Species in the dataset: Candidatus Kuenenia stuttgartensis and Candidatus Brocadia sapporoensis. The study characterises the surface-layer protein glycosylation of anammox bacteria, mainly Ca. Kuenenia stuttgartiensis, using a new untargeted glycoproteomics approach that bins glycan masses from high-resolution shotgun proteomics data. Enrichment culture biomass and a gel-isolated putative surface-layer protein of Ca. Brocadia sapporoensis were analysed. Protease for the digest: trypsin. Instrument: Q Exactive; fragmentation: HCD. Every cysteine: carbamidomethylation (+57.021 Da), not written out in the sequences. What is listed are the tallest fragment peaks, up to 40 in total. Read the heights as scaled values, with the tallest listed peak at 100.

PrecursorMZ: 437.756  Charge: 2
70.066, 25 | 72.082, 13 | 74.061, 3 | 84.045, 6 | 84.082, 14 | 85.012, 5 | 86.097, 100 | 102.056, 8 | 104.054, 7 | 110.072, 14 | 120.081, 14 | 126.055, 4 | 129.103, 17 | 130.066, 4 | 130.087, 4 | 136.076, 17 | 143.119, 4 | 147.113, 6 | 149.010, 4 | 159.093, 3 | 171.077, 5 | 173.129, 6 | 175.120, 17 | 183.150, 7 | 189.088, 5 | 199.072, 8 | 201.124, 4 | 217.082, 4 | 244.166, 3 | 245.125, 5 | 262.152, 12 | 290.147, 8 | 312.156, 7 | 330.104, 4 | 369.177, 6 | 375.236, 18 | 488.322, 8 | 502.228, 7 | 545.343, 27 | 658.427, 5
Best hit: ESLGLISR (prob. 99%)
Modifications: none; Chemical formula: C37H67N11O13; Theoretical neutral mass: 873.4920 Da; Cleavages seen: 6 of 7
Annotated peaks: {"imm(E-H2O)": 84.045, "imm(L/I)": 86.097, "a1": 102.056, "int. SL-CO": 173.129, "y1": 175.120, "a2": 189.088, "b2-H2O": 199.072, "int. SL": 201.124, "b2": 217.082, "y2-NH3": 245.125, "y2": 262.152, "b3-H2O": 312.156, "b4-H2O": 369.177, "y3": 375.236, "y4": 488.322, "y5": 545.343, "y6": 658.427}